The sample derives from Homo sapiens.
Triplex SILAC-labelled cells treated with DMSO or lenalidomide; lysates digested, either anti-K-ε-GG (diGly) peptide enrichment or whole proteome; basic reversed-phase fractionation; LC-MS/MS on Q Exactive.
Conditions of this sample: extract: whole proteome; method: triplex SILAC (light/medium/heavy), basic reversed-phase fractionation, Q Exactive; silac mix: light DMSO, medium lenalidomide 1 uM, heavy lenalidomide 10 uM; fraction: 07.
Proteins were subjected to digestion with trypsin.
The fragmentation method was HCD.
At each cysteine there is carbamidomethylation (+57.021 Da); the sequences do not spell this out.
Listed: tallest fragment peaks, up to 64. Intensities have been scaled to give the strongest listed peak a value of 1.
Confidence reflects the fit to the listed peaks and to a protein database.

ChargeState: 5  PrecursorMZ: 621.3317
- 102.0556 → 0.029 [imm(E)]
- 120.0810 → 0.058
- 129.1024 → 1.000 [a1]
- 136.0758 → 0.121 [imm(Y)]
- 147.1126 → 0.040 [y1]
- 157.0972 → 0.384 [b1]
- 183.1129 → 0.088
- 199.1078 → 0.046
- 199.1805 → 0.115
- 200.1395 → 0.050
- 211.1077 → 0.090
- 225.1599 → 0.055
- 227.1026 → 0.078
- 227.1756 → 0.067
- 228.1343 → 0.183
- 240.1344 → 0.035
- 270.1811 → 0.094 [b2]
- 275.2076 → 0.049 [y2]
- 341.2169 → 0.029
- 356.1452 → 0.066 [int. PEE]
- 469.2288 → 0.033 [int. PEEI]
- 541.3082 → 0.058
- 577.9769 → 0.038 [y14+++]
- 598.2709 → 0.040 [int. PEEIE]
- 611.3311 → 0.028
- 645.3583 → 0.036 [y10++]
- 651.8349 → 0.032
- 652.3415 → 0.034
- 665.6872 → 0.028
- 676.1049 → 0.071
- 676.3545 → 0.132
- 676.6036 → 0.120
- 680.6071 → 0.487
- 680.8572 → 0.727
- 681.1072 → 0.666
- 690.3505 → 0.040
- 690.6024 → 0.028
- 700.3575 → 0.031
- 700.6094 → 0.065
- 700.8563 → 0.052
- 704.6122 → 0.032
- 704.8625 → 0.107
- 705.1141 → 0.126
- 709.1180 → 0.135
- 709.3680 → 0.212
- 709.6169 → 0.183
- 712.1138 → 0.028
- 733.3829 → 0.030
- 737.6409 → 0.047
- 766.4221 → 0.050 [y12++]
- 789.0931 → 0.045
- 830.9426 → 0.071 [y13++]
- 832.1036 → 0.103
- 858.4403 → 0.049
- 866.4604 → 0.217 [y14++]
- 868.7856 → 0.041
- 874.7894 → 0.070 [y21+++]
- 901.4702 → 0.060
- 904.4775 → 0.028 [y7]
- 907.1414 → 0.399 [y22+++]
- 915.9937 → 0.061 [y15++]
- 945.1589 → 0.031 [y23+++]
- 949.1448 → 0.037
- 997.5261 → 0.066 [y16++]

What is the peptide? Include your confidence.
[Carbamyl]-ILNPEEIEKYVAEIEKEKEENEKKK [99%]

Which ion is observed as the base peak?
The ion a1 gives the peak at m/z 129.1024; it corresponds to the first residue (I), charge 1+, minus CO.

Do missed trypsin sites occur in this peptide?
Missed cleavages: 5; C-terminal to K9, K16, K18, K23 and K24.